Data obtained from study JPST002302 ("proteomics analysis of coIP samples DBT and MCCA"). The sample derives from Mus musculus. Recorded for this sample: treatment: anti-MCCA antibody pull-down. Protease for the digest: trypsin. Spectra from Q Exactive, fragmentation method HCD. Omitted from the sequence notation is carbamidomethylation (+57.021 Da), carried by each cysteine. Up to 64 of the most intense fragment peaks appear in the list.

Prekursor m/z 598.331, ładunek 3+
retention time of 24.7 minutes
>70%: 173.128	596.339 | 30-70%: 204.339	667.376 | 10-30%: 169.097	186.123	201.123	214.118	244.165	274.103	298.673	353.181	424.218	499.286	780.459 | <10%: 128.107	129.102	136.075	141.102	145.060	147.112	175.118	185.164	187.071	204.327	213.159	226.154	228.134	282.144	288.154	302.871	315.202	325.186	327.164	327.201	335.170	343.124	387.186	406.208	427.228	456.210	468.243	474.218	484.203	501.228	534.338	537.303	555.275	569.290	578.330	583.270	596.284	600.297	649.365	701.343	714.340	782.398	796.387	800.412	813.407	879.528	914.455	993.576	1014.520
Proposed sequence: SISGEINVNVIAPPSAPK 99%
PTMs: none
Formula: C79H133N21O26
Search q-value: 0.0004
Taxon: Mus musculus
Neutral mass: 1791.971 Da
Explained peaks: y1 147.112; y2 244.165; y3 315.202; y5 499.286; y6 596.339; y6++ 298.673; y7 667.376; y8 780.459; y9 879.528; y10 993.576; b2 201.123; b3 288.154; b5 474.218; b7 701.343; b8 800.412; b9 914.455; y1-H2O 129.102; y2-H2O 226.154; y6-H2O 578.330; y7-H2O 649.365; y7-H2O++ 325.186; b4-H2O 327.164; b5-H2O 456.210; b6-H2O 569.290; b8-H2O 782.398; a2 173.128; int(AP-CO) 141.102; int(SG) 145.060; int(AP) 169.097; int(VI-CO) 185.164; int(NV-CO) 186.123; int(GE) 187.071; int(VI) 213.159; int(NV) 214.118; int(IN) 228.134; int(SGE) 274.103; int(PPS) 282.144; int(INV) 327.201; int(APPS) 353.181; int(ISGE) 387.186; int(NVNV) 427.228